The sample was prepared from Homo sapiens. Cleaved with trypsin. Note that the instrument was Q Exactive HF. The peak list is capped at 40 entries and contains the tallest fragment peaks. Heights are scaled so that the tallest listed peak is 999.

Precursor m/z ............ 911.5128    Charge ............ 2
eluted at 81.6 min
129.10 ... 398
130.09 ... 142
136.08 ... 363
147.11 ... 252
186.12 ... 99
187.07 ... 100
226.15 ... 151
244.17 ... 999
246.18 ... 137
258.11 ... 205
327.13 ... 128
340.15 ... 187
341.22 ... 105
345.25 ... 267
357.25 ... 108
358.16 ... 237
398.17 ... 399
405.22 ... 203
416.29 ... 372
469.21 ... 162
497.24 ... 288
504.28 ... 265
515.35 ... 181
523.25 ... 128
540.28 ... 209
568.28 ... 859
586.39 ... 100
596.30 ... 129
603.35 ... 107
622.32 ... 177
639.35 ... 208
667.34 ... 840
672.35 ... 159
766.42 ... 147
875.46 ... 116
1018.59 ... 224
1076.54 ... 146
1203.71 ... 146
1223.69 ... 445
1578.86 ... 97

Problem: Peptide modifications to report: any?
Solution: Yes, it is modified: carbamidomethylation on K7.

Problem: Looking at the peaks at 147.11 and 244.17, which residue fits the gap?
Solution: The interval measures 97.06 and matches proline (P), residue mass 97.05.

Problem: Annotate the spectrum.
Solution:
y1 147.11
y2 244.17
y3 357.25
y9 1018.59
y10 1203.71
b2 187.07
b3 258.11
b8 875.46
b14 1578.86
y1-H2O 129.10
y1-NH3 130.09
y2-H2O 226.15
internal-LNYL 504.28
immonium Y 136.08

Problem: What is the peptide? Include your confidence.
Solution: GEAFTLK(cam)ATVLNYLPK [good]